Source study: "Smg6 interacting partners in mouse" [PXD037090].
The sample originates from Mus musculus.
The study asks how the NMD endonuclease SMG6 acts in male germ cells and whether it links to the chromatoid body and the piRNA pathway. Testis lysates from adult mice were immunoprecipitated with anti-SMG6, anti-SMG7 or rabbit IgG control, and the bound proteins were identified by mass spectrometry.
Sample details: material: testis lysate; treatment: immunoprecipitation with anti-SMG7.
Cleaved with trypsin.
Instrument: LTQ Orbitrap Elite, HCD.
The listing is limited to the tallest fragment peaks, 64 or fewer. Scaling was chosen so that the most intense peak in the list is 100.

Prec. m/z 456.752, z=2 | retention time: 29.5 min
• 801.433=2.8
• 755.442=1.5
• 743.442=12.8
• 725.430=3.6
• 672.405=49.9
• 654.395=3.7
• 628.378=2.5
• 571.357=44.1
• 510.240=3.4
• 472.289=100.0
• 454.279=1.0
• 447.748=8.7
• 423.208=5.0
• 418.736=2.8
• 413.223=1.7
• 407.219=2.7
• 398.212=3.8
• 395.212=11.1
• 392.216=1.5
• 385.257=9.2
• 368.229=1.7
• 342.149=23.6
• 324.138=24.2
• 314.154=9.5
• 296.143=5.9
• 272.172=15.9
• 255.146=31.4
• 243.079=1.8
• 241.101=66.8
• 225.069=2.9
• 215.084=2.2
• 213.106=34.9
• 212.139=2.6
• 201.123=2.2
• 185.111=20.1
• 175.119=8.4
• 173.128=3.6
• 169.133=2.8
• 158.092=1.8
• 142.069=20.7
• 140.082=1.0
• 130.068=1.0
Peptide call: [Acetyl]-MAPVSLPR
Assignment confidence: low
Competing matches: [Acetyl]-MAPSVLPR (very low)
Two adjacent residues could be the other way round.
Assignments (best match): 175.12 [y(1)]; 272.17 [y(2)]; 385.26 [y(3)]; 472.29 [y(4)]; 571.36 [y(5)]; 342.15 [b(3)]; 158.09 [y(1)-17]; 255.15 [y(2)-17]; 368.23 [y(3)-17]; 454.28 [y(4)-18]; 324.14 [b(3)-18]; 423.21 [b(4)-18]; 510.24 [b(5)-18]; 314.15 [a(3)]; 447.75 [parent-18^2]; 173.13 [int. SL-28]; 201.12 [int. SL]